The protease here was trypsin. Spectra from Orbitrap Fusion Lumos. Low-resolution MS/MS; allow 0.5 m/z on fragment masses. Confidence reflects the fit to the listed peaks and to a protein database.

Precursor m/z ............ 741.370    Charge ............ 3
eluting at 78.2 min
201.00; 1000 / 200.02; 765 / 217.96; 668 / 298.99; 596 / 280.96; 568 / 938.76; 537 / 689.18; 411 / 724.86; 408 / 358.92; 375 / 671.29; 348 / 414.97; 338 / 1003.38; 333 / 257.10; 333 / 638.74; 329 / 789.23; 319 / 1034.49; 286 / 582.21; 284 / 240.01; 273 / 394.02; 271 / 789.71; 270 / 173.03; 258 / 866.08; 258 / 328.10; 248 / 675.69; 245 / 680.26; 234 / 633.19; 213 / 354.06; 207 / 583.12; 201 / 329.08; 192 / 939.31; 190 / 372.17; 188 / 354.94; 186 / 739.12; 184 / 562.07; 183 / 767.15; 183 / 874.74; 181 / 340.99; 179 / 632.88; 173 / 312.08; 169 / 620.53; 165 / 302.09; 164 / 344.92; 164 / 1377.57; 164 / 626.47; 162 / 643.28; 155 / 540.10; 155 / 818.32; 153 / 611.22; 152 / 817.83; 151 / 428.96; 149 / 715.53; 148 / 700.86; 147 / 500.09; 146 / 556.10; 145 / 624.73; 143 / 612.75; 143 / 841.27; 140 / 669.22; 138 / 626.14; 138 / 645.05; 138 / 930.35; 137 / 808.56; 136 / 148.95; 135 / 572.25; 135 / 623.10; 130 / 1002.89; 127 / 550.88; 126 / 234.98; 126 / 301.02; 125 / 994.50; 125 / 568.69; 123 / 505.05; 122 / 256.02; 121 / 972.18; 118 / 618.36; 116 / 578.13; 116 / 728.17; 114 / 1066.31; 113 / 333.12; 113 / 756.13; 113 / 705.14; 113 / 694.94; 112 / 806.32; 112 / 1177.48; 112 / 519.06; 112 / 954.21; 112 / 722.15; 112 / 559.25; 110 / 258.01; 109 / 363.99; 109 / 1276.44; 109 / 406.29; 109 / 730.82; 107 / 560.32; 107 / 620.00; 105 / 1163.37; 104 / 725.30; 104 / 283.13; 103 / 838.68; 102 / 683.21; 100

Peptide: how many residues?
Residues: 20.

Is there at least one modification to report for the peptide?
No, nothing to report.

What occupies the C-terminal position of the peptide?
Alanine [A].

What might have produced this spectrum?
VTDKKVSFEELTAEGNQQQA
Estimated confidence: secure

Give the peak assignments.
y2 217.96
y6 645.05
y17(2+) 954.21
b2 201.00
b5 572.25
b6 671.29
b9 1034.49
b10 1163.37
b10(2+) 582.21
b11 1276.44
b11(2+) 638.74
b12 1377.57
b12(2+) 689.18
b13(2+) 724.86
b14(2+) 789.23
b15(2+) 817.83
b16(2+) 874.74
b17(2+) 938.76
b18(2+) 1003.38
y2-H2O 200.02
y3-H2O 328.10
a2 173.03